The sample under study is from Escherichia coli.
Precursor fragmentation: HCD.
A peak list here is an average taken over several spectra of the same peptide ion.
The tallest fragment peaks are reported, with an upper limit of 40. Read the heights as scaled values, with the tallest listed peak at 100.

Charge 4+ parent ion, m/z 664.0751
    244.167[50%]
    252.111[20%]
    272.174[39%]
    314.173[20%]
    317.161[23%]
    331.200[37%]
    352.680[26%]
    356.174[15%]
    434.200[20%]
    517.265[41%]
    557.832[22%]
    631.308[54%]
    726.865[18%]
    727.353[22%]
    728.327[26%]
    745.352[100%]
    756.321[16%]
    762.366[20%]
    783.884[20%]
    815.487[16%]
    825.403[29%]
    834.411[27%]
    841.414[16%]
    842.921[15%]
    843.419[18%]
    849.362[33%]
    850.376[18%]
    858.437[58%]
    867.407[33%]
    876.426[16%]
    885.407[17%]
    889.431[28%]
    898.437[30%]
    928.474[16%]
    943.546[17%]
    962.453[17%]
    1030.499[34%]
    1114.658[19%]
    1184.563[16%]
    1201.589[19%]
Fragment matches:
244.167  y(2) +PK
331.200  y(3) +S
517.265  y(5) +GE
631.308  y(6) +N
745.352  y(7) +N
858.437  y(8) +L
1201.589  y(11) +NTQ
928.474  y(17)++
726.865  b(14)++
783.884  b(15)++ +N
834.411  b(16)++ +T
898.437  b(17)++ +Q
314.173  y(3)-NH3
728.327  y(7)-NH3
841.414  y(8)-NH3
434.200  b(9)-H2O++
1184.563  b(12)-H2O
825.403  b(16)-H2O++
889.431  b(17)-H2O++
356.174  int. AFH
Assignment: EGHKGSMASVAFHLNTQLNNGESPK [0.90]
Mods: none | Chemical formula: C112H177N35O38S | Calculated mass: 2652.2714 Da | Share of listed intensity explained: 59% | Backbone bonds with an ion: 10 of 24 | Protein: ADP-L-glycero-D-manno-heptose-6-epimerase (hldD, P67910) | Organism: Escherichia coli | Order not shown by the fragments: E1-A8, S9-L14, G21-E22, P24-K25